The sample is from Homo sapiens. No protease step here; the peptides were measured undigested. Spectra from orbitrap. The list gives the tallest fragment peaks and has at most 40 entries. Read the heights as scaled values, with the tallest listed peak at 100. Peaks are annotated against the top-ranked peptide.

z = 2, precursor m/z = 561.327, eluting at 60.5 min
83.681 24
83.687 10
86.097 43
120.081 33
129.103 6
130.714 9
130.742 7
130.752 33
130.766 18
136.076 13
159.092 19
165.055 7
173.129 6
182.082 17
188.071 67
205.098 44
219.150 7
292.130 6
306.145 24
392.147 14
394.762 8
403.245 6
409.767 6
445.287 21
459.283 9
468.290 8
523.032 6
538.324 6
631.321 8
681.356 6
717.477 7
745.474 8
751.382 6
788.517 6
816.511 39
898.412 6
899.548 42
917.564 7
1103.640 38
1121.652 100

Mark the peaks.
imm. L/I = 86.097, imm. F = 120.081, imm. W = 159.092, y1 = 205.098, a2 = 219.150, y2 = 306.145, b3 = 403.245, b8^2 = 459.283, a6 = 717.477, b6 = 745.474, a7 = 788.517, b7 = 816.511, b8-H2O = 899.548, b8 = 917.564, parent = 1121.652

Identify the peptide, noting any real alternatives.
* FVRKTLATW (very strong)